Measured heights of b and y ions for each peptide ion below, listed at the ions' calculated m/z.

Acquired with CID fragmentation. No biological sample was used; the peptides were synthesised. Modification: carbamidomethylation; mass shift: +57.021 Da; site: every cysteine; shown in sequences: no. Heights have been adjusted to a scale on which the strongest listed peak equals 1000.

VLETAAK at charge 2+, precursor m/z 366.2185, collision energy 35
147.113;76 [y1],
213.160;317 [b2],
218.150;1 [y2],
260.142;52 [y5 2+],
289.187;29 [y3],
316.684;53 [y6 2+],
342.202;117 [b3],
390.235;51 [y4],
443.250;29 [b4],
519.277;1000 [y5],
585.324;60 [b6],
632.361;141 [y6]

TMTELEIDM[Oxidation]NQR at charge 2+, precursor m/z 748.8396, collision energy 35
233.095;24 [b2],
303.178;46 [y2],
334.143;35 [b3],
396.687;24 [y6 2+],
417.220;199 [y3],
461.208;38 [y7 2+],
463.186;56 [b4],
517.750;77 [y8 2+],
564.256;243 [y4],
576.270;229 [b5],
582.272;61 [y9 2+],
632.796;566 [y10 2+],
679.283;1000 [y5],
698.316;67 [y11 2+],
705.312;344 [b6],
792.367;631 [y6],
818.396;272 [b7],
921.409;816 [y7],
933.423;155 [b8],
1034.494;355 [y8],
1080.459;177 [b9],
1163.536;141 [y9],
1194.502;35 [b10],
1264.584;169 [y10],
1322.560;113 [b11],
1395.624;4 [y11]

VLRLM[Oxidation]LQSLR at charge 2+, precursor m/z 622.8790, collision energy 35
175.119;84 [y1],
213.160;128 [b2],
288.203;140 [y2],
308.692;18 [y5 2+],
315.194;31 [b5 2+],
369.261;505 [b3],
375.235;285 [y3],
382.210;50 [y6 2+],
435.765;41 [b7 2+],
438.752;133 [y7 2+],
479.281;117 [b8 2+],
482.345;205 [b4],
503.294;237 [y4],
516.803;96 [y8 2+],
573.345;635 [y9 2+],
616.378;425 [y5],
629.380;96 [b5],
742.464;221 [b6],
763.413;304 [y6],
870.523;488 [b7],
876.497;727 [y7],
957.555;366 [b8],
1032.598;22 [y8],
1070.639;1000 [b9],
1145.682;3 [y9]

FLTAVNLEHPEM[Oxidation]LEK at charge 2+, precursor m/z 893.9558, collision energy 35
261.160;21 [b2],
276.155;18 [y2],
362.207;60 [b3],
389.239;47 [y3],
433.245;52 [b4],
450.218;7 [y7 2+],
513.274;11 [b9 2+],
514.740;79 [y8 2+],
532.313;87 [b5],
536.275;100 [y4],
571.282;16 [y9 2+],
626.322;15 [b11 2+],
628.303;116 [y10 2+],
646.356;48 [b6],
665.317;77 [y5],
677.837;114 [y11 2+],
699.840;114 [b12 2+],
713.356;182 [y12 2+],
756.382;30 [b13 2+],
759.440;118 [b7],
762.370;1000 [y6],
763.880;566 [y13 2+],
820.903;74 [b14 2+],
888.483;1 [b8],
899.429;147 [y7],
1025.542;659 [b9],
1028.472;430 [y8],
1122.594;17 [b10],
1141.556;272 [y9],
1251.637;133 [b11],
1255.599;718 [y10],
1354.667;182 [y11],
1398.672;95 [b12],
1425.704;57 [y12],
1511.756;87 [b13],
1526.752;85 [y13],
1639.836;7 [y14],
1640.799;123 [b14]

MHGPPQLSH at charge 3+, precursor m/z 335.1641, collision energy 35
135.057;2 [b2 2+],
156.077;451 [y1],
178.600;43 [y3 2+],
212.094;18 [b4 2+],
243.109;172 [y2],
260.620;201 [b5 2+],
269.107;378 [b2],
291.156;87 [y5 2+],
324.650;1000 [b6 2+],
326.128;640 [b3],
356.193;904 [y3],
368.193;91 [y7 2+],
381.192;95 [b7 2+],
423.181;133 [b4],
424.708;115 [b8 2+],
484.251;164 [y4],
520.234;32 [b5],
581.304;48 [y5],
648.292;27 [b6],
678.357;3 [y6]

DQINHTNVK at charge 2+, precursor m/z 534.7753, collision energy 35
231.140;63 [y4 2+],
244.093;209 [b2],
246.181;310 [y2],
355.167;54 [b6 2+],
356.690;45 [y6 2+],
357.177;68 [b3],
360.224;117 [y3],
412.188;314 [b7 2+],
413.233;1000 [y7 2+],
461.272;342 [y4],
471.220;402 [b4],
477.262;335 [y8 2+],
598.331;65 [y5],
608.279;81 [b5],
709.326;242 [b6],
712.374;103 [y6],
823.369;498 [b7],
825.458;708 [y7],
922.438;433 [b8],
953.516;31 [y8]

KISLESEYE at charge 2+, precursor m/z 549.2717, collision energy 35
242.186;53 [b2],
286.176;3 [b5 2+],
311.124;655 [y2],
329.218;60 [b3],
394.213;10 [b7 2+],
440.166;82 [y3],
442.302;220 [b4],
475.745;183 [b8 2+],
527.198;464 [y4],
571.345;603 [b5],
656.241;166 [y5],
658.377;118 [b6],
769.325;130 [y6],
787.420;1000 [b7],
856.357;131 [y7],
950.483;957 [b8],
969.441;20 [y8]

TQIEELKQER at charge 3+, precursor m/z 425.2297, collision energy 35
152.584;1 [y2 2+],
175.119;5 [y1],
216.614;1 [y3 2+],
230.114;104 [b2],
280.661;6 [y4 2+],
304.162;2 [y2],
337.203;131 [y5 2+],
343.198;12 [b3],
401.725;19 [y6 2+],
432.220;16 [y3],
466.246;89 [y7 2+],
472.240;3 [b4],
522.788;1000 [y8 2+],
550.285;2 [b9 2+],
560.315;5 [y4],
586.817;60 [y9 2+],
601.283;15 [b5],
673.399;3 [y5],
714.367;2 [b6],
802.442;3 [y6],
842.462;1 [b7],
931.484;1 [y7],
1044.568;1 [y8]

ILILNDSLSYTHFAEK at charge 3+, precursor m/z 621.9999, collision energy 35
227.175;222 [b2],
247.634;1 [y4 2+],
276.155;1 [y2],
316.164;1 [y5 2+],
340.259;79 [b3],
347.193;4 [y3],
366.687;3 [y6 2+],
453.344;20 [b4],
491.735;11 [y8 2+],
494.261;8 [y4],
548.277;10 [y9 2+],
567.386;7 [b5],
591.793;15 [y10 2+],
631.320;9 [y5],
649.307;18 [y11 2+],
685.869;3 [b12 2+],
706.328;165 [y12 2+],
732.367;12 [y6],
759.404;2 [b13 2+],
762.870;435 [y13 2+],
769.445;6 [b7],
794.922;1 [b14 2+],
819.412;1000 [y14 2+],
882.529;3 [b8],
895.431;8 [y7],
969.562;1 [b9],
982.463;15 [y8],
1095.547;3 [y9],
1132.625;1 [b10],
1182.579;6 [y10],
1233.672;1 [b11],
1297.606;1 [y11],
1411.649;1 [y12],
1517.800;1 [b13]